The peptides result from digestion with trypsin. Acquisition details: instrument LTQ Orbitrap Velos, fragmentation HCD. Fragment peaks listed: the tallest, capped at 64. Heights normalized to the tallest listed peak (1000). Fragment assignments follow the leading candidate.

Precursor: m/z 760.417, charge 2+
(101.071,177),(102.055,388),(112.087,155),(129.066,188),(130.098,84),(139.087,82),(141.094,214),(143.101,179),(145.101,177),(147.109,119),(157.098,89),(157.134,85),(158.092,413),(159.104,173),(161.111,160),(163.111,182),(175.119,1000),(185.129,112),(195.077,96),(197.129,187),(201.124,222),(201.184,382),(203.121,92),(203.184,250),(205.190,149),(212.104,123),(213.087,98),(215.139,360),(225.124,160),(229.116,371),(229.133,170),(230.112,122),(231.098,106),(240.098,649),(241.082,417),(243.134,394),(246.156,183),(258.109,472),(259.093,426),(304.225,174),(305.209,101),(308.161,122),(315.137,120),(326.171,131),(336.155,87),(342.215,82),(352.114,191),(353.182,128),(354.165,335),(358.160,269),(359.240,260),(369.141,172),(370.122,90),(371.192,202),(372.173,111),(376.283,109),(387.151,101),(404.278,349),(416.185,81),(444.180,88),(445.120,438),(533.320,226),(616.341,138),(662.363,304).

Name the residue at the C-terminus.
That is arginine (R).

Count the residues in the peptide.
10 residues.

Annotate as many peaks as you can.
{"Q immonium": 101.071, "E immonium": 102.055, "R-NH3 immonium": 112.087, "y1-NH3": 158.092, "y1": 175.119, "y2": 246.156, "tag ion": 305.209, "y3-NH3": 342.215, "internal LEQ-H2O": 353.182, "internal EEL-H2O": 354.165, "y3": 359.240, "internal EQE-H2O": 369.141, "internal LEQ": 371.192, "internal EEL": 372.173, "a1": 376.283, "internal EQE": 387.151, "b1": 404.278, "b2": 533.320, "y5": 616.341, "b3": 662.363}

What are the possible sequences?
[iTRAQ8plex]-VEELEQELAR
How sure: confident, 99%

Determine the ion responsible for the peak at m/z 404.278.
The peak at m/z 404.278 comes from b1, that is, the first residue (V), charge 1+.